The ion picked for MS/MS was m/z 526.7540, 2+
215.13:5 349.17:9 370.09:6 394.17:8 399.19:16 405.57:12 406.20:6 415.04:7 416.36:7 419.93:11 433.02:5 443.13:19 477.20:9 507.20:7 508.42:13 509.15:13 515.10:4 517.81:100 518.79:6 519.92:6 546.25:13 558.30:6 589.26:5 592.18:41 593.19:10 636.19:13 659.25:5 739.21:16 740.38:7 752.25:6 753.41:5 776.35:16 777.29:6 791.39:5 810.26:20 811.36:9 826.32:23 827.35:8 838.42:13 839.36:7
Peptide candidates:
- EIAFDQSSR (99%)
Theoretical neutral mass: 1051.4934 Da; Precursor error: +0.0 ppm; Cleavages seen: 6 of 8; Protein: RuBisCO large subunit-binding protein subunit alpha (KP509_10G077900, A0A8T2U0W5)
Matched peaks:
  215.13 a2
  349.17 y3
  370.09 y6 2+
  405.57 y7 2+
  443.13 b4-H2O
  477.20 y4
  517.81 precursor-H2O 2+
  558.30 b5-H2O
  592.18 y5
  593.19 y5 M+1
  739.21 y6
  740.38 y6 M+1
  791.39 b7
  810.26 y7
  811.36 y7 M+1

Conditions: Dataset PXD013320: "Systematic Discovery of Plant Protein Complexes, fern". The sample was obtained from Ceratopteris richardii. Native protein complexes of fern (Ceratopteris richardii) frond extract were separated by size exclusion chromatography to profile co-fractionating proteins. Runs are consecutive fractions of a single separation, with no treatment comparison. Sample details: run type: fraction series; material: frond extract; extract: native extract, size exclusion chromatography. Digestion was done with trypsin. What were the spectra measured on? Orbitrap Fusion. Fragment masses are of low resolution, good to about 0.5 m/z.